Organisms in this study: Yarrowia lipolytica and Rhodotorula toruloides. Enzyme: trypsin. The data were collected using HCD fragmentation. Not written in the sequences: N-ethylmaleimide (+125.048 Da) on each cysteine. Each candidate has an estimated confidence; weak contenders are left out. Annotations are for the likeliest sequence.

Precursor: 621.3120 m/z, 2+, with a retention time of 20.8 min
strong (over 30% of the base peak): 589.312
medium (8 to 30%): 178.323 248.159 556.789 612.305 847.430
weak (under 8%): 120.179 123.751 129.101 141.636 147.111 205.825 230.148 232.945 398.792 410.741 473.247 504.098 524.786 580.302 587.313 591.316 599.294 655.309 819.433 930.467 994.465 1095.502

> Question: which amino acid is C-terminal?
That is lysine (K).

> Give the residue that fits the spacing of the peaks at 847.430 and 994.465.
That is a gap of 147.035, so it matches methionine (M) with oxidation (residue mass 147.035).

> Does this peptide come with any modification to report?
Yes, the peptide is modified: oxidation on M8.

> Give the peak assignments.
147.111,y1 +K
248.159,y2 +T
655.309,y5 +PYM[Oxidation]
556.789,y9^2+
587.313,b5
847.430,b7 +PY
994.465,b8 +M[Oxidation]
1095.502,b9 +T
129.101,y1-H2O
230.148,y2-H2O
930.467,b8-CH4SO
819.433,a7
589.312,prec-CH4SO^2+
612.305,prec-H2O^2+

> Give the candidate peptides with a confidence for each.
ERVTTPYM[Oxidation]TK (prob. 99%)

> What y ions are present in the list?
y1, y2, y5 and y9.

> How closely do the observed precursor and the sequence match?
The m/z calculates to 621.3134, so the error is -2.2 ppm.

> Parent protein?
RNA polymerase, subunit omega/K/RPB6 (AAT19DRAFT_8421, A0A2T0AH67, Rhodotorula toruloides), residues 104 to 113 (other genes whose proteins hold it: 3).